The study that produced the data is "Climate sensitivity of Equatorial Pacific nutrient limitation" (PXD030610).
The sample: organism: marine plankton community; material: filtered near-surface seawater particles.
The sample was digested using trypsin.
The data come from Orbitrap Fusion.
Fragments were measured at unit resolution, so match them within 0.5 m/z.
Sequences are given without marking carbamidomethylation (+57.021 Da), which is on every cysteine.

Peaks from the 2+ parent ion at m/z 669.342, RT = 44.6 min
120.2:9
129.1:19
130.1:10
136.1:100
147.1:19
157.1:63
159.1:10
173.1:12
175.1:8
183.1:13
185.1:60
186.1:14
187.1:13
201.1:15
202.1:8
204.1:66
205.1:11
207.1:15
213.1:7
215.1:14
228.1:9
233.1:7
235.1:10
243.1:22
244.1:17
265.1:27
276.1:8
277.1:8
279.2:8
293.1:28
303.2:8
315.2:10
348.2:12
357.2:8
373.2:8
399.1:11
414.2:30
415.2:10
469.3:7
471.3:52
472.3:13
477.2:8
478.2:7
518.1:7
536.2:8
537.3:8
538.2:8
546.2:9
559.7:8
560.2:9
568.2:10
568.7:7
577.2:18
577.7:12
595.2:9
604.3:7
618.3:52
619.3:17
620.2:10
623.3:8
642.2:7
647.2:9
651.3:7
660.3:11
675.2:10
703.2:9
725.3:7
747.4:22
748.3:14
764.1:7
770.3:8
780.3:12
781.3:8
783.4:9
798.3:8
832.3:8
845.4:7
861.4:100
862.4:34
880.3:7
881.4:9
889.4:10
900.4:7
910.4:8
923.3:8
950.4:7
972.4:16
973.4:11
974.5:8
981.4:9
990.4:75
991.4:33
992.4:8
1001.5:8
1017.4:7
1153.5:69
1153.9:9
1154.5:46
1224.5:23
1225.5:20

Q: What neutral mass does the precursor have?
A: That works out to 1336.669 Da: (m/z − 1.00728) × 2.

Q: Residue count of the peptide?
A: 12 residues long.

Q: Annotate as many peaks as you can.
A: 147.1 (y1 +K), 204.1 (y2 +G), 414.2 (y4 +PI), 471.3 (y5 +G), 618.3 (y6 +F), 747.4 (y7 +E), 861.4 (y8 +N), 990.4 (y9 +E), 1153.5 (y10 +Y), 577.2 (y10²⁺), 1224.5 (y11 +A), 185.1 (b2 +LA), 348.2 (b3 +Y), 477.2 (b4 +E), 129.1 (y1-H2O), 972.4 (y9-H2O), 703.2 (b6-NH3), 157.1 (a2), 660.3 (precursor-H2O²⁺), 120.2 (imm F), 136.1 (imm Y), 415.2 (y4 13C), 472.3 (y5 13C), 619.3 (y6 13C), 862.4 (y8 13C), 991.4 (y9 13C), 1225.5 (y11 13C)

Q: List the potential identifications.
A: LAYENEFGPIGK
Confidence in the match: confident, 99%

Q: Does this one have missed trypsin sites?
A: Zero missed sites.

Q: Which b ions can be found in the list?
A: b2, b3 and b4.

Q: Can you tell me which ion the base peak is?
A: The peak at m/z 136.1 is assigned to imm Y, which represents the immonium ion of tyrosine.